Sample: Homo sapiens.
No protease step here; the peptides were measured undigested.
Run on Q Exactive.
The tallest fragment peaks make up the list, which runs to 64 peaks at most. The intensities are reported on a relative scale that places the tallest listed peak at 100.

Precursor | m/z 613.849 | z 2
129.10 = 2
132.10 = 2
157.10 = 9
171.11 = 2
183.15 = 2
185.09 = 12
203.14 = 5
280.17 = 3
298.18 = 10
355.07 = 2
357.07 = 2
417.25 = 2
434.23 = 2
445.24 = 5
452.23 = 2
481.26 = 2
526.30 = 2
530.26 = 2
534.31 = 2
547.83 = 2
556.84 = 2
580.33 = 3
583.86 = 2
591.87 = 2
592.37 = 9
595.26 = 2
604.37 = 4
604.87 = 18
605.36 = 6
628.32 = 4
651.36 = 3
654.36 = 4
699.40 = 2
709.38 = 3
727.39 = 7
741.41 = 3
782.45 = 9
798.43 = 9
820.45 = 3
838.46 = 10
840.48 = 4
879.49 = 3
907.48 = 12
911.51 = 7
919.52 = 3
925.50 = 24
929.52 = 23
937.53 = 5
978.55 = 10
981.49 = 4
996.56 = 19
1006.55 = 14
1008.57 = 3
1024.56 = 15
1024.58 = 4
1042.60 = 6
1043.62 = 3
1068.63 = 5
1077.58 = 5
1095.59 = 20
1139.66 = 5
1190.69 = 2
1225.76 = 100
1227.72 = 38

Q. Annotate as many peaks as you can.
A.
132.10: y1
203.14: y2
654.36: y7
782.45: y8
929.52: y9
1042.60: y10
1139.66: y11
185.09: b2
298.18: b3
445.24: b4
838.46: b8
1024.56: b10
1095.59: b11
911.51: y9-H2O
280.17: b3-H2O
820.45: b8-H2O
907.48: b9-H2O
1006.55: b10-H2O
1077.58: b11-H2O
157.10: a2
996.56: a10
171.11: VA internal

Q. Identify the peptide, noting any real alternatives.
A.
  SPIFKAGHSVAL	99%

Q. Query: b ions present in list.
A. b2, b3, b4, b8, b10 and b11.

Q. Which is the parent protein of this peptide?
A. Integrin alpha-L (ITGAL, P20701), residues 865 to 876.

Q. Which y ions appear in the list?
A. y1, y2, y7, y8, y9, y10 and y11.